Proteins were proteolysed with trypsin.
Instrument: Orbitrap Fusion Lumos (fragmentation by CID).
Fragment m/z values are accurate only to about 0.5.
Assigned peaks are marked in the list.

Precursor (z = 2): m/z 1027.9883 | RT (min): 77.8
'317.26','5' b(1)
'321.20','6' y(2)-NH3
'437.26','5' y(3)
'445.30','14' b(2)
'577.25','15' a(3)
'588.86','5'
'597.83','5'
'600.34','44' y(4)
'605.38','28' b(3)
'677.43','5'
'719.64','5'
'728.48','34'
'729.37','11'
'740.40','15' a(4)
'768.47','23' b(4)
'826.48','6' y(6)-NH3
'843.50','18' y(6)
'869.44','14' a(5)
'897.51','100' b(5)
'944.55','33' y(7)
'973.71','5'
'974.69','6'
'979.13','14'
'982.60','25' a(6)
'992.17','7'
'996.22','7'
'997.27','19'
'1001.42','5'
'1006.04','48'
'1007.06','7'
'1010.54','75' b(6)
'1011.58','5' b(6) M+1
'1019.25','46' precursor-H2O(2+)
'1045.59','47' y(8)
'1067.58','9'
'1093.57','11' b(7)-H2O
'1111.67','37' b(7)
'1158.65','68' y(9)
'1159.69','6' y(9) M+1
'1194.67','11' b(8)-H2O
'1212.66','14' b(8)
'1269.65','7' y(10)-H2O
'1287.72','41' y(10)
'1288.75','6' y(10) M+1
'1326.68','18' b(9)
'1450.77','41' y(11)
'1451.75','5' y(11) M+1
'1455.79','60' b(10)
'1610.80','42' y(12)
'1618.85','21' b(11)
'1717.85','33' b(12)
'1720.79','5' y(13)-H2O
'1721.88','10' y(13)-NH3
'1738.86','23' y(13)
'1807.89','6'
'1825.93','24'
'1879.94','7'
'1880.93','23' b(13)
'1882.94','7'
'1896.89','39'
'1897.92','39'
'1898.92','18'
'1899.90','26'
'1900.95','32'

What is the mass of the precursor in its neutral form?
2053.962 Da, obtained as 2 × (m/z − 1.00728).

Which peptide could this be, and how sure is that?
(+229.16)-SQC(+57.02)YELTTNEYVYR
Confidence: confident, 99%

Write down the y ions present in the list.
y3, y4, y6, y7, y8, y9, y10, y11, y12 and y13.

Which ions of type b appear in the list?
b1, b2, b3, b4, b5, b6, b7, b8, b9, b10, b11, b12 and b13.

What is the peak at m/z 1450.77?
The peak at m/z 1450.77 comes from y(11), that is, the last 11 residues (YELTTNEYVYR), charge 1+.

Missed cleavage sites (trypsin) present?
No site was missed.